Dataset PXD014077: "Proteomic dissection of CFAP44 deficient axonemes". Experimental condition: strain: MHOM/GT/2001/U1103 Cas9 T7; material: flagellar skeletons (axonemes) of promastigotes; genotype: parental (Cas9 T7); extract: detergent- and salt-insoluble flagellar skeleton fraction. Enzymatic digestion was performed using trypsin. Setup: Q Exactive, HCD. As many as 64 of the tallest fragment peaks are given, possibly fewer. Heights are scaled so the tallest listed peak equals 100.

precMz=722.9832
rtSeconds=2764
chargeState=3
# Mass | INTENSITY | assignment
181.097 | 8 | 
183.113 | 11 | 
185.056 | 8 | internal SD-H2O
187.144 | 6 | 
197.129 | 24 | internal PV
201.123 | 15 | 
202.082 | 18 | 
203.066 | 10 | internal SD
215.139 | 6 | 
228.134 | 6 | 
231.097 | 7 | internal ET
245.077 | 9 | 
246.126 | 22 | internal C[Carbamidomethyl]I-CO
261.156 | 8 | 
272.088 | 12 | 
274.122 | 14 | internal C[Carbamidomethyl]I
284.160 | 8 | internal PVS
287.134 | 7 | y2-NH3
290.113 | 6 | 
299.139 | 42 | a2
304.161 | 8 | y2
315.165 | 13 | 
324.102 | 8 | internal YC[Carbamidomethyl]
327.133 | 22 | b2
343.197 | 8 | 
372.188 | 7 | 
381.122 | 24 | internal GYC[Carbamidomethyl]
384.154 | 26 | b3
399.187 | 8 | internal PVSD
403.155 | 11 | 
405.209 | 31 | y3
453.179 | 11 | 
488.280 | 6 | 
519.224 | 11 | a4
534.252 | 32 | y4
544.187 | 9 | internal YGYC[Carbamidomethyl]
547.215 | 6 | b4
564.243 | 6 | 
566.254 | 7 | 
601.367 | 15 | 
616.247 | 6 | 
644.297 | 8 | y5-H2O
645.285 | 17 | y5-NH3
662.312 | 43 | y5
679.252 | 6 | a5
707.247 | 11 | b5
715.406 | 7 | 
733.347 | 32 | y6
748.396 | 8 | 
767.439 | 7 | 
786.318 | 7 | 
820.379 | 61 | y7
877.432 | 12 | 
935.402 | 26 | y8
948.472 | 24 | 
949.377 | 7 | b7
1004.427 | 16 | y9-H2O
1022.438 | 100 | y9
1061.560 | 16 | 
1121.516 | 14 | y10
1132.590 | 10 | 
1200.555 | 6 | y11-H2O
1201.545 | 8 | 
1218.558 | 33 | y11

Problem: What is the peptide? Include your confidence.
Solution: YYGYC[Carbamidomethyl]IEPVSDSAQETER 99%